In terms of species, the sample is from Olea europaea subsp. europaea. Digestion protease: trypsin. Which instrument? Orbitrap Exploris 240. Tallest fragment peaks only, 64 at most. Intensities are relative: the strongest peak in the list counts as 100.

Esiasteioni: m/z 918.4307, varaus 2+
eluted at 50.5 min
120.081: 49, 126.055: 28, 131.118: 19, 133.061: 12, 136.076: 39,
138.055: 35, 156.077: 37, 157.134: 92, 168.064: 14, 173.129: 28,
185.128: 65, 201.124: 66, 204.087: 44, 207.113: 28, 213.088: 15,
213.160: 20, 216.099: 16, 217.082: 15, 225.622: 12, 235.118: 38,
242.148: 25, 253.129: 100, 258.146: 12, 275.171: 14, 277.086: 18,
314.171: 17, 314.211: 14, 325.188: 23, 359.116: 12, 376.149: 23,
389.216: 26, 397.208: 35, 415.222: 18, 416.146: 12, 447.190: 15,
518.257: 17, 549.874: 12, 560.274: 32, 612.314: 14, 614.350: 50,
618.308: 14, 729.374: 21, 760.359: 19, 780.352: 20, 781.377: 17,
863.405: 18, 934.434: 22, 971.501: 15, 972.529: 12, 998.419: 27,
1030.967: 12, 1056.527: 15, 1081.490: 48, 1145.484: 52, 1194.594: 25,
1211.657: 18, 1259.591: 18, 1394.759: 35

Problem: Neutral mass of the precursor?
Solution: Result 1834.847 Da; calc: (m/z − 1.00728) × 2.

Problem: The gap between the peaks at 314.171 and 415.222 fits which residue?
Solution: A gap of 101.051 fits threonine (T), residue mass 101.048.

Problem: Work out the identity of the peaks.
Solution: imm(F) (120.081), imm(Y) (136.076), a2 (157.134), b2 (185.128), y2-NH3 (258.146), y2 (275.171), b3 (314.171), y3 (389.216), b4-H2O (397.208), b4 (415.222), y4 (518.257), b5-H2O (560.274), y6 (780.352), y8 (998.419), y9-CH4SO (1081.490), y9 (1145.484)

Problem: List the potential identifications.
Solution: AIETYIFAM[+15.9949]FDENQK - 0.99